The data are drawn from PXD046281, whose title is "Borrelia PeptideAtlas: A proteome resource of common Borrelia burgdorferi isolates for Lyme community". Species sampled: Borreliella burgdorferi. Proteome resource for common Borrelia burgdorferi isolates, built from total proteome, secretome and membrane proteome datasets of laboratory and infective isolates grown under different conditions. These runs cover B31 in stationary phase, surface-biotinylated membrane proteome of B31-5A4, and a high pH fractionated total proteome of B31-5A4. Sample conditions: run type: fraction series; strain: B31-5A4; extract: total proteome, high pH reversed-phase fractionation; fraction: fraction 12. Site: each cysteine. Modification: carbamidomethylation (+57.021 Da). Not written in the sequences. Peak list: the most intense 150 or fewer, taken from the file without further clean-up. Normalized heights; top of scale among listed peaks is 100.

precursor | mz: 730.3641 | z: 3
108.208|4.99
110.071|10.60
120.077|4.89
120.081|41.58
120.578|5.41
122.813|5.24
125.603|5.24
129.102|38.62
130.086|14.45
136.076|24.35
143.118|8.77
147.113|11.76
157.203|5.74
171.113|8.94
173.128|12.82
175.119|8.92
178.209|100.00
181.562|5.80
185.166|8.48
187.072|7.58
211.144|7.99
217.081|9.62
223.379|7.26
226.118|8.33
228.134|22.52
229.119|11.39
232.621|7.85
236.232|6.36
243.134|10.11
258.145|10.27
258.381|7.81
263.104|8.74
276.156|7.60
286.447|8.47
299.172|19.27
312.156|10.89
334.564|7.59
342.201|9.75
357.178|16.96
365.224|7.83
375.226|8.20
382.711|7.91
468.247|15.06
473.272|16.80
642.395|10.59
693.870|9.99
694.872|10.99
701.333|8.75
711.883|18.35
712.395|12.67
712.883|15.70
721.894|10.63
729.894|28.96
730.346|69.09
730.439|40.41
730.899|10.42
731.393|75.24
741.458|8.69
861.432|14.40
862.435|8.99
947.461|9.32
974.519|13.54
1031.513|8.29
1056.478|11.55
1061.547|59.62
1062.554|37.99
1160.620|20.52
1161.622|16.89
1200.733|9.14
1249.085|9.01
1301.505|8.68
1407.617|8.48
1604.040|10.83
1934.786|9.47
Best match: none found
Neutral mass: 2188.070 Da